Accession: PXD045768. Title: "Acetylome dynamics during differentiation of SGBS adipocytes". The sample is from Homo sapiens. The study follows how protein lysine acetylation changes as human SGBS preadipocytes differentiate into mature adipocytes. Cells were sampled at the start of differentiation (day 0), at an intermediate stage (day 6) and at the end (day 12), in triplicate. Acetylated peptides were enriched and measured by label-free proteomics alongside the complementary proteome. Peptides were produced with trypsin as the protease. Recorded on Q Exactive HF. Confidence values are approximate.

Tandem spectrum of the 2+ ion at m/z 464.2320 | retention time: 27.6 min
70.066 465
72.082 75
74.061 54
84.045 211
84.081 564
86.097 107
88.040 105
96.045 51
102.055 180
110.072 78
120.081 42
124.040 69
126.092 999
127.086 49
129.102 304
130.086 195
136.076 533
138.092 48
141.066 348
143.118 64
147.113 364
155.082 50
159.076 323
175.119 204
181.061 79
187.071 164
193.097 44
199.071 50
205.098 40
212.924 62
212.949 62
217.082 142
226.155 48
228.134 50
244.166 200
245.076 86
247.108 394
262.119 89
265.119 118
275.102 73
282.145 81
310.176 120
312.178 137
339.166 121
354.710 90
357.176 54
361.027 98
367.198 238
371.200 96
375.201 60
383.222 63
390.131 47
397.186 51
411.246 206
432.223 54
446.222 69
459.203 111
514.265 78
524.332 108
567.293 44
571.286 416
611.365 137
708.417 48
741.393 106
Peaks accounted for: 147.113 (y1 +K), 310.176 (y2 +Y), 367.198 (y3 +G), 514.265 (y4 +F), 571.286 (y5 +G), 741.393 (y6 +K(ac)), 371.200 (y6(2+)), 187.071 (b2 +GE), 357.176 (b3 +K(ac)), 129.102 (y1-H2O), 130.086 (y1-NH3), 339.166 (b3-H2O), 159.076 (a2), 262.119 (internal GFG), 375.201 (internal K(ac)GF), 432.223 (internal K(ac)GFG), 84.045 (imm. E-H2O), 84.081 (imm. K-NH3), 102.055 (imm. E), 120.081 (imm. F), 126.092 (imm. K(ac)-NH3), 136.076 (imm. Y), 143.118 (imm. K(ac))
What it could be:
#1 GEK(ac)GFGYK: secure
Bonds covered: 6 of 7 | Measured neutral mass: 926.449 Da | Order not shown by the fragments: G1-E2